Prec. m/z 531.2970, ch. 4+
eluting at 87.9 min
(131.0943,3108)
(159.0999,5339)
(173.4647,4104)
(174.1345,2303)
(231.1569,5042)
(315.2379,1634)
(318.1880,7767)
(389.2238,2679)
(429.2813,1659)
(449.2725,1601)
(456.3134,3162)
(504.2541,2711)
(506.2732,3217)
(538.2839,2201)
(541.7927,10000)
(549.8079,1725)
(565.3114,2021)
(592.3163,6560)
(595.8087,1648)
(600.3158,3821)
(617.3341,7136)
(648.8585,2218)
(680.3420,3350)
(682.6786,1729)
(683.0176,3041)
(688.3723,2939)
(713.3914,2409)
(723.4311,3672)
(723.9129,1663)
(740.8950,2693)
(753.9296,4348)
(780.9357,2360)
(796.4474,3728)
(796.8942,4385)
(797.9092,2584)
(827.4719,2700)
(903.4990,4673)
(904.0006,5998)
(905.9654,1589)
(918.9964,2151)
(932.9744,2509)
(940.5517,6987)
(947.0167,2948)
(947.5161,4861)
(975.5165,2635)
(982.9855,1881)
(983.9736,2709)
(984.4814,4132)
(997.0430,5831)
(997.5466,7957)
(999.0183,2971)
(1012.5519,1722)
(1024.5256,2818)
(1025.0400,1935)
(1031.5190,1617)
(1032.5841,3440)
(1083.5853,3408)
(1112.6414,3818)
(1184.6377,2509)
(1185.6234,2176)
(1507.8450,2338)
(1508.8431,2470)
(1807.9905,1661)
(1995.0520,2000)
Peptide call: RGSADIIPLTATTPPC[Carbamidomethyl]VPKK [high, 99%]
PTMs: carbamidomethylation on C16
Molecular formula: C93H160N26O28S
Calculated monoisotopic mass: 2121.1616 Da
Precursor error: -1.3 ppm
Explained intensity: 54%
Cleavages seen: 12 of 19
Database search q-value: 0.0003
Species: Mus musculus
Neutral mass: 2121.159 Da
Peak annotations:
* 131.0943 = z1
* 506.2732 = z9^2
* 541.7927 = z10^2
* 592.3163 = z11^2
* 648.8585 = z12^2
* 753.9296 = z14^2
* 903.4990 = z17^2
* 947.0167 = z18^2
* 174.1345 = c1
* 231.1569 = c2
* 318.1880 = c3
* 389.2238 = c4
* 504.2541 = c5
* 617.3341 = c6
* 827.4719 = c8
* 940.5517 = c9
* 1112.6414 = c11
* 1508.8431 = c15
* 997.0430 = c19^2
* 1012.5519 = z9+H
* 1083.5853 = z10+H
* 1184.6377 = z11+H
* 1507.8450 = z14+H
* 904.0006 = z17^2+i
* 947.5161 = z18^2+i
* 997.5466 = c19^2+i

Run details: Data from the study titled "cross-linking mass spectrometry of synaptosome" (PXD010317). Organism: Mus musculus. Experimental condition: run type: fraction series; strain: C57BL/6; material: hippocampus; extract: synaptosome fraction; treatment: DSSO cross-linking; fraction: SCX fraction 17. Protein digestion was performed with trypsin. The spectra come from LTQ Orbitrap Elite, and fragmentation was by ETD.